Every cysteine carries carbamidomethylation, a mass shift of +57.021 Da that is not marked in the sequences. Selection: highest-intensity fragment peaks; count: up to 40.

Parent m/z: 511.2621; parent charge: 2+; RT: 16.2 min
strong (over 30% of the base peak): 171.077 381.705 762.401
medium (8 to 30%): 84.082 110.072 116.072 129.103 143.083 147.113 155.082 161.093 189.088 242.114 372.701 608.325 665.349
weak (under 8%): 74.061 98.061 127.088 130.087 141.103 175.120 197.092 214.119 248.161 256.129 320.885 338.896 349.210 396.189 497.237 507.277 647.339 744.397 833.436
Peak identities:
ion	m/z
immonium T	74.061
immonium K-NH3	84.082
int(PG-CO)	127.088
y1-H2O	129.103
y1-NH3	130.087
y1	147.113
int(PG)	155.082
a2	161.093
b2-H2O	171.077
b2	189.088
b3-H2O	242.114
y2	248.161
int(PGT)	256.129
y3	349.210
y8-H2O++	372.701
y8++	381.705
b5-H2O	396.189
b6-H2O	497.237
y5	507.277
y6	608.325
y7-H2O	647.339
y7	665.349
y8-H2O	744.397
y8	762.401
y9	833.436
Possible identities:
* STAPGTGTTTK | very high
PTMs: none
Elemental formula: C41H72N12O18
Calculated mass: 1020.5088 Da
Precursor mass error: +0.9 ppm
Cleavages seen: 8 of 10
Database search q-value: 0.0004
Residues the ladder does not order: S1-T2, G7-T8

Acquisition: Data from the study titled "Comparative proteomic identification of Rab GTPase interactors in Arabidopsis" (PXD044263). Sample: Arabidopsis thaliana. The study sought candidate interactors of post-Golgi Rab GTPases in Arabidopsis roots. GFP-tagged RAB-A5c, RAB-A2a and RAB-G3f were pulled down with anti-GFP beads from crosslinked microsomes, with untagged wild-type Col-0 plants as control, about three replicates per line. Interactor lists were ranked by comparing the proteomes. Recorded for this sample: strain: Col-0; material: roots; treatment: naphthyl acetic acid; dose: 5 µM; time: 3 days after treatment (17 days growth); medium: 0.3x Murashige and Skoog, 1% sucrose, liquid; extract: anti-GFP co-immunoprecipitation of crosslinked microsomes. Proteins were cut into peptides with trypsin. Analysis was carried out on Q Exactive.